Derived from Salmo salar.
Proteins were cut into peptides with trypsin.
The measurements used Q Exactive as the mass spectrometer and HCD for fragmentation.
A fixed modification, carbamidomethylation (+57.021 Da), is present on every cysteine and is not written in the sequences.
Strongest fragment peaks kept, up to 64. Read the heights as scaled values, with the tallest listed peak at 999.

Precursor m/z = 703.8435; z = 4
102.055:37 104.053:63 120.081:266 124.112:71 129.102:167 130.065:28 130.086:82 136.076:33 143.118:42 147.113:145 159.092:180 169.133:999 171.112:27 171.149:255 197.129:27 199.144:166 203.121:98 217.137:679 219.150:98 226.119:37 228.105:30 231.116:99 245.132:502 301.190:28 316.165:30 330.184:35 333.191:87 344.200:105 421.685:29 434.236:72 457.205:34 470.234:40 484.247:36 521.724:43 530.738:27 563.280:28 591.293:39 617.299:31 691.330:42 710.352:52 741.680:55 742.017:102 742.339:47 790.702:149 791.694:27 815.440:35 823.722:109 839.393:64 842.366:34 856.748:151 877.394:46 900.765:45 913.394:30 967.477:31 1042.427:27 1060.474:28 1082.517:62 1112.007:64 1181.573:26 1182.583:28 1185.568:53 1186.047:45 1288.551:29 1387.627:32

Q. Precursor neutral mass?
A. 2811.345 Da. Working: subtract the proton mass 1.00728 from the m/z, then multiply by 4.

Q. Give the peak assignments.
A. {"217.14": "a(2)", "245.13": "b(2)", "120.08": "Imm-F", "171.15": "internal VV-CO", "159.09": "Imm-W", "129.10": "y(1)-H2O", "199.14": "internal VV", "856.75": "y(22)+++", "790.70": "y(20)+++", "147.11": "y(1)", "823.72": "y(21)+++", "344.20": "b(3)", "742.02": "y(19)+++ isotope", "231.12": "internal MV", "203.12": "internal MV-CO", "333.19": "y(2)", "130.09": "y(1)-NH3", "434.24": "y(3)", "1112.01": "y(19)++", "839.39": "y(6)", "104.05": "Imm-M", "1082.52": "y(8)", "741.68": "y(19)+++", "1185.57": "y(20)++", "710.35": "y(5)", "877.39": "y(15)++", "691.33": "y(11)++", "470.23": "internal PTRD", "591.29": "y(9)++", "102.06": "Imm-E", "484.25": "y(7)++", "330.18": "internal MVV", "967.48": "y(7)", "316.17": "y(2)-NH3", "1182.58": "y(9) isotope", "563.28": "y(4)", "1181.57": "y(9)"}

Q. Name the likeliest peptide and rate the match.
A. LMVVFPTRDGGEEAEVDKEFETWK (99%)